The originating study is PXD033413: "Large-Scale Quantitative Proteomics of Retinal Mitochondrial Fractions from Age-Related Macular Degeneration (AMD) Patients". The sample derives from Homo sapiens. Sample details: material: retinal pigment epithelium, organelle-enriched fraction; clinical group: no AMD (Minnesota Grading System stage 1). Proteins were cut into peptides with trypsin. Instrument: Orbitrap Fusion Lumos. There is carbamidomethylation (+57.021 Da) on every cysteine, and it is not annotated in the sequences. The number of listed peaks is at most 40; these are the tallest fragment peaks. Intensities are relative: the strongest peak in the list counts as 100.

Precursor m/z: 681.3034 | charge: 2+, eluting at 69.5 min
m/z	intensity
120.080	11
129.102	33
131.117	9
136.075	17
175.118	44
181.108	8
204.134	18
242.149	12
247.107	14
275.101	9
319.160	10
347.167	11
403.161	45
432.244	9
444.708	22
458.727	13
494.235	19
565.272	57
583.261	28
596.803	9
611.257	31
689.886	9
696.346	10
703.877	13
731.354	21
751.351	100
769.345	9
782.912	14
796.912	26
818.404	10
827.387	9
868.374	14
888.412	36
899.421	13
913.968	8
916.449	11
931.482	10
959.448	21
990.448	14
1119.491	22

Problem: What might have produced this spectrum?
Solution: (-17.03)-QYQAHWAFGDR - 0.99

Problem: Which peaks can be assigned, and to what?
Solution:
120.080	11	Imm-F
129.102	33	?
131.117	9	?
136.075	17	Imm-Y
175.118	44	y1
181.108	8	?
204.134	18	?
242.149	12	?
247.107	14	a2
275.101	9	b2
319.160	10	?
347.167	11	y3
403.161	45	b3
432.244	9	?
444.708	22	y7²⁺
458.727	13	?
494.235	19	y4
565.272	57	y5
583.261	28	a5
596.803	9	?
611.257	31	b5
689.886	9	?
696.346	10	?
703.877	13	?
731.354	21	?
751.351	100	y6
769.345	9	?
782.912	14	?
796.912	26	?
818.404	10	?
827.387	9	?
868.374	14	b7
888.412	36	y7
899.421	13	?
913.968	8	?
916.449	11	?
931.482	10	?
959.448	21	y8
990.448	14	?
1119.491	22	?

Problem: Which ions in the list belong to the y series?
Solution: y1, y3, y4, y5, y6, y7 and y8.

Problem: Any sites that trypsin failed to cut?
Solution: No missed cleavages.

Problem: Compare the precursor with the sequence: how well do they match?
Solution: Error in ppm: -1.9 (calculated m/z 681.3047).